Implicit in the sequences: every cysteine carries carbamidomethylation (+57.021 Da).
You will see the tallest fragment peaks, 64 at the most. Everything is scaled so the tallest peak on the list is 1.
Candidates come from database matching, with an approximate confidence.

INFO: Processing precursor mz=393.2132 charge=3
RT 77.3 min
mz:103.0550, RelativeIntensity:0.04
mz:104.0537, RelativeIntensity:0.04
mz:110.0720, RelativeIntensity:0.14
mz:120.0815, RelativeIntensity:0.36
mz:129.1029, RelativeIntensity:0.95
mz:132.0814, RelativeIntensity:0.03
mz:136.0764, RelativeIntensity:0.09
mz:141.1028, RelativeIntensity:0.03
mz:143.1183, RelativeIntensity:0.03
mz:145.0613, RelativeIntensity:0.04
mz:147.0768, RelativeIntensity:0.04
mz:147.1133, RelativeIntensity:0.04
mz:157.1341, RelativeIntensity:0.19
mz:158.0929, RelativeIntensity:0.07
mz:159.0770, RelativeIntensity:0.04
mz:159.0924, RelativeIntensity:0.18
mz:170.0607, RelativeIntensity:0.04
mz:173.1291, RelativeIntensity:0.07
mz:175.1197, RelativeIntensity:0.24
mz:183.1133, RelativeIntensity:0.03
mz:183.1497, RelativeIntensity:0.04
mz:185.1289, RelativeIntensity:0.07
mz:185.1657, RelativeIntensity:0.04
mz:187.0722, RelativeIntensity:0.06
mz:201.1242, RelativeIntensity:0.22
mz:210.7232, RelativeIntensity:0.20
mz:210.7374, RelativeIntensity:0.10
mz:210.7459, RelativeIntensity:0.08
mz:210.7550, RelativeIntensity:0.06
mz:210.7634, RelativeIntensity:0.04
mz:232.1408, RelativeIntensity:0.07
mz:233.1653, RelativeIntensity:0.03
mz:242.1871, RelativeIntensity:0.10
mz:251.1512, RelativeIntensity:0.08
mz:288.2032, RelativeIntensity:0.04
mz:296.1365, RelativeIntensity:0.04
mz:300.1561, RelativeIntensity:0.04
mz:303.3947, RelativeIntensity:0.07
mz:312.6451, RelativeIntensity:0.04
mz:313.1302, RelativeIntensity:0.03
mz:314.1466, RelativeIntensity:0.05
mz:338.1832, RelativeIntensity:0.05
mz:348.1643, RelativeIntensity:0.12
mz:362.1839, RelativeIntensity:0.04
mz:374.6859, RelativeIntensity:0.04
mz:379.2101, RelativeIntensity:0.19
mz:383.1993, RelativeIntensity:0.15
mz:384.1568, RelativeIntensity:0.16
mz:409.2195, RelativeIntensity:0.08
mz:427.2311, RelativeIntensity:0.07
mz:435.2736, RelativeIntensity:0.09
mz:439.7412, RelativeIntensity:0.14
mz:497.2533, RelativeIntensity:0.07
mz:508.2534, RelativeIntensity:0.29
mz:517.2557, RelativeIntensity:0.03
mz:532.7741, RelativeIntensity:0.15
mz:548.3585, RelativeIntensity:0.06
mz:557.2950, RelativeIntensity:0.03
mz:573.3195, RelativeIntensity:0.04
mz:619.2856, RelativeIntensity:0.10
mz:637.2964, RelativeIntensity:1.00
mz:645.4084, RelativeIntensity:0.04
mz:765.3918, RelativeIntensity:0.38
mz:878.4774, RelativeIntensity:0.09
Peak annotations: 175.1197 y1, 232.1408 y2, 379.2101 y3, 508.2534 y4, 637.2964 y5, 765.3918 y6, 383.1993 y6^2, 878.4774 y7, 439.7412 y7^2, 497.2533 y8^2, 532.7741 y9^2, 185.1289 b2, 300.1561 b3, 158.0929 y1-NH3, 362.1839 y3-NH3, 619.2856 y5-H2O, 374.6859 y6-NH3^2, 157.1341 a2, 159.0770 internal AD-CO, 187.0722 internal AD, 242.1871 internal LK, 120.0815 imm. F
Top candidate: IADLKEEFGR
Confidence in the match: 0.99
Monoisotopic mass: 1176.6139 Da
Precursor mass error: +3.3 ppm
Intensity explained: 51%
Source protein: Small ribosomal subunit protein bS6m (mRpS6, Q9VZD5)
Taxon: Drosophila melanogaster
Residues whose order the peaks leave open: none

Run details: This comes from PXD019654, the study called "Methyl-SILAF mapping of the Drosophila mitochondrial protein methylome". The sample originates from Drosophila melanogaster. Peptides were generated by digestion with trypsin. Acquired with HCD fragmentation.